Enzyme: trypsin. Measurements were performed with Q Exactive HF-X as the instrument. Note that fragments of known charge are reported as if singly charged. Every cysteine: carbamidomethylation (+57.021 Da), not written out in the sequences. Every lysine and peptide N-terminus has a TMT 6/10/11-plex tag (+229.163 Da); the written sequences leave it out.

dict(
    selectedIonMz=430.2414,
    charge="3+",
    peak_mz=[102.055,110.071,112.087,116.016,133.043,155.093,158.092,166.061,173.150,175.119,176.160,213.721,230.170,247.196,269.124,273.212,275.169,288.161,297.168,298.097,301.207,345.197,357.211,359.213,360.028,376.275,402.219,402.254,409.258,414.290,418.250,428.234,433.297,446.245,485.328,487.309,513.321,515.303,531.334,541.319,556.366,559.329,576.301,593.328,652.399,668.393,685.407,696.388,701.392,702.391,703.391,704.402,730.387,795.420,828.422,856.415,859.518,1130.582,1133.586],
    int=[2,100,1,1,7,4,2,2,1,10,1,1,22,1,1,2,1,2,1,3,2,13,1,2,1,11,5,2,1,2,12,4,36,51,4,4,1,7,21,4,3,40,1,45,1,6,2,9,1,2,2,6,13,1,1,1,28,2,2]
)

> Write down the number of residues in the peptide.
7 residues long.

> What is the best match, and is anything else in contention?
DTIHCGK, high, 99%

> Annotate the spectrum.
H immonium (110.071) | b2 (446.245) | y3 (593.328) | b3 (559.329) | y2 (433.297) | intact tag (230.170) | a3 (531.334) | b1 (345.197) | y4 (730.387) | a2 (418.250) | y1 (376.275) | b4 (696.388) | C(cam) immonium (133.043) | a4 (668.393) | b3-H2O (541.319) | b2-H2O (428.234) | internal HC (298.097) | y3-NH3 (576.301) | y3++ (297.168) | a5 (828.422) | b5 (856.415)

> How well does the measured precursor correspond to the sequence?
By calculation the m/z is 430.2410, which means an error of +1.0 ppm.

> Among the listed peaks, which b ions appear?
b1, b2, b3, b4 and b5.

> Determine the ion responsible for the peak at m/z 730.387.
m/z: 730.387 | Ion: y4 | Description: the last 4 residues (HCGK), charge 1+